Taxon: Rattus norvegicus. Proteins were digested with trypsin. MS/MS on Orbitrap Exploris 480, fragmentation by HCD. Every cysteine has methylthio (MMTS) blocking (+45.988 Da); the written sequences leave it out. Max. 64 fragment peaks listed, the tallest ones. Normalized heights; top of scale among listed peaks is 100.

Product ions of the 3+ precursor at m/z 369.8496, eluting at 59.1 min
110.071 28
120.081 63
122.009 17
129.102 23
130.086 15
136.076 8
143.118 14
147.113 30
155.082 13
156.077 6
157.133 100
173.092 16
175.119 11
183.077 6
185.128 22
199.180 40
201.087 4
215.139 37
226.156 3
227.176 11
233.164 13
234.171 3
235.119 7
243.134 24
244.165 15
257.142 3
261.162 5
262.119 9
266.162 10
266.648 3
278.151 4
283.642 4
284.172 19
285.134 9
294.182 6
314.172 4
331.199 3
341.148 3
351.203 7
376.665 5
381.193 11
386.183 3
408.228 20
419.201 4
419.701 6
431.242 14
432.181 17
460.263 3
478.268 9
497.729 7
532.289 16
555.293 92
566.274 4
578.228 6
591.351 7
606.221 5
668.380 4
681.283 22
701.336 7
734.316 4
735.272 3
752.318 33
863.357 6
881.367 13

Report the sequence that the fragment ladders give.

Converting the precursor at m/z 369.8496 (3+) to neutral mass gives 1106.527 Da.

y fragments, read from the C-terminus, starting with one water and one proton (19.018):
y1 147.113: +128.095 = K
y2 284.172: +137.059 = H
y3 431.242: +147.070 = F
y4 532.289: +101.047 = T
y5 681.283: +148.994 = C(+45.99)
y6 752.318: +71.035 = A
y7 881.367: +129.049 = E
Between the last y ion and the whole peptide (MH+): 226.17 = maybe L/I + L/I

These singly charged ions give only part of the sequence: [gap 226.17]EACTFHK.

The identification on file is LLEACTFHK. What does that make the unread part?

LL accounts for the 226.17 gap (calc. 226.168).
Whole peptide: calculated 1106.525 Da, measured 1106.527.

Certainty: firm, 99%
Fragment matches:
mz,ion
120.081,F immonium
199.180,a2
752.318,y6
147.113,y1
110.071,H immonium
129.102,y1-H2O
681.283,y5
284.172,y2
432.181,y7-H2O 2+
532.289,y4
130.086,y1-NH3
431.242,y3
881.367,y7
227.176,b2
266.162,y2-H2O
497.729,y8 2+
863.357,y7-H2O
376.665,y6 2+
734.316,y6-H2O
314.172,internal-LEA
341.148,y5 2+
386.183,internal-TFH
266.648,y4 2+